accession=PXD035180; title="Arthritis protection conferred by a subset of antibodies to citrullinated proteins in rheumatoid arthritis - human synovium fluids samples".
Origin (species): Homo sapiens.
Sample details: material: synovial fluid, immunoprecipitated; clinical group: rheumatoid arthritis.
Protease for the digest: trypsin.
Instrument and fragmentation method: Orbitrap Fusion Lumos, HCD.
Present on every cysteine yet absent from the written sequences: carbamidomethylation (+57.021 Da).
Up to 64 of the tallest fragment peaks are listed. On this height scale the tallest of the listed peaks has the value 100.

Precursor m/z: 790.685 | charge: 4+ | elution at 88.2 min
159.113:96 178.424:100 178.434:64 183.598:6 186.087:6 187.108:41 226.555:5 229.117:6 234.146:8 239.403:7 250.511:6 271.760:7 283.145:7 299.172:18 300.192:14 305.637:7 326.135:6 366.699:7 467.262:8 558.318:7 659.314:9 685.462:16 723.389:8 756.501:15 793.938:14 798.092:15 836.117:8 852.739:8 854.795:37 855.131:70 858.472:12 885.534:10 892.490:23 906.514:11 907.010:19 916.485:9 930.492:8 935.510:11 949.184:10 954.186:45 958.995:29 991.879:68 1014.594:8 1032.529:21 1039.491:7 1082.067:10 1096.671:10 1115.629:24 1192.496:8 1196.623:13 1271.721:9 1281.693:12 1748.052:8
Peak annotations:
159.113 y4+++
186.087 int(GQ)
187.108 b2
229.117 int(DL)
234.146 y2
299.172 int(LGQ)
300.192 b3
467.262 b5-H2O
558.318 y10++
685.462 y6
756.501 y7
793.938 y15++
798.092 y23+++
854.795 y25+++
855.131 y25+++ isotope
885.534 y8
892.490 y26+++
954.186 y28+++
958.995 y19++
991.879 y29+++
1014.594 y9
1032.529 y20++
1082.067 y21++
1096.671 b11
1115.629 y10
1196.623 y23++
1271.721 y12
1281.693 y25++
Peptide: SVLGQLGITKVFSN(+0.98)GADLSGVTEEAPLKLSK
Reliability: 85%
Could also be: anything else [15%]
Modified residues: deamidation on N14 | Chemical formula: C140H235N35O47 | Share of listed intensity explained: 65% | Bonds covered: 17 of 30 | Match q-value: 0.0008 | Organism: Homo sapiens